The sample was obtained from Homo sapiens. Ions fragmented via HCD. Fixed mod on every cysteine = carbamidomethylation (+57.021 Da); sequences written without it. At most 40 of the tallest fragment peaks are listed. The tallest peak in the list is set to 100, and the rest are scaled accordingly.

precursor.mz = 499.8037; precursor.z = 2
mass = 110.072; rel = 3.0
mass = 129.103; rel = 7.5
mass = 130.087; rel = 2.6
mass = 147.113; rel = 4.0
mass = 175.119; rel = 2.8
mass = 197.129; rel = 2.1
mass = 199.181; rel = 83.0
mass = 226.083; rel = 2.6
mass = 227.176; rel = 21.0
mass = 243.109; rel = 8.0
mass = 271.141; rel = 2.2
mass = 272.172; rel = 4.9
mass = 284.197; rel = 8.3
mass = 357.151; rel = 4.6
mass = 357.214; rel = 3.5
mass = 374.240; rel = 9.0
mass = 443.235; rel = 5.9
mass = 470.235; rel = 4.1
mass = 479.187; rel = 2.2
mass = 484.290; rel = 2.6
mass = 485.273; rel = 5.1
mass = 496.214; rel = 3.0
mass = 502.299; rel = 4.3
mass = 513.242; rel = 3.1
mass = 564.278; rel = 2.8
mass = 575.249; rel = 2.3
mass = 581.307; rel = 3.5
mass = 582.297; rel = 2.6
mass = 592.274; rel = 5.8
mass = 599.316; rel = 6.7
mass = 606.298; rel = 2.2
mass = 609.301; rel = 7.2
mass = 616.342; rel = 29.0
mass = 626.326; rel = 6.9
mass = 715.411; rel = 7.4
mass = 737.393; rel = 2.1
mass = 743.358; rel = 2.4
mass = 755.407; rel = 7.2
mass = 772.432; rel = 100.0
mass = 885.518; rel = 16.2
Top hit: ILGVNQNLK
Assignment confidence: 99%
PTMs: none | Formula: C44H79N13O13 | Monoisotopic mass: 997.5920 Da | Matched intensity: 83% | Backbone bonds with an ion: 7 of 8 | Measured neutral mass: 997.593 Da
Fragment ions: 147.113 is y1 +K | 374.240 is y3 +NL | 502.299 is y4 +Q | 616.342 is y5 +N | 715.411 is y6 +V | 772.432 is y7 +G | 885.518 is y8 +L | 227.176 is b2 +IL | 284.197 is b3 +G | 129.103 is y1-H2O | 130.087 is y1-NH3 | 357.214 is y3-NH3 | 484.290 is y4-H2O | 485.273 is y4-NH3 | 599.316 is y5-NH3 | 755.407 is y7-NH3 | 199.181 is a2 | 243.109 is int(NQ) | 271.141 is int(GVN) | 357.151 is int(NQN) | 470.235 is int(NQNL)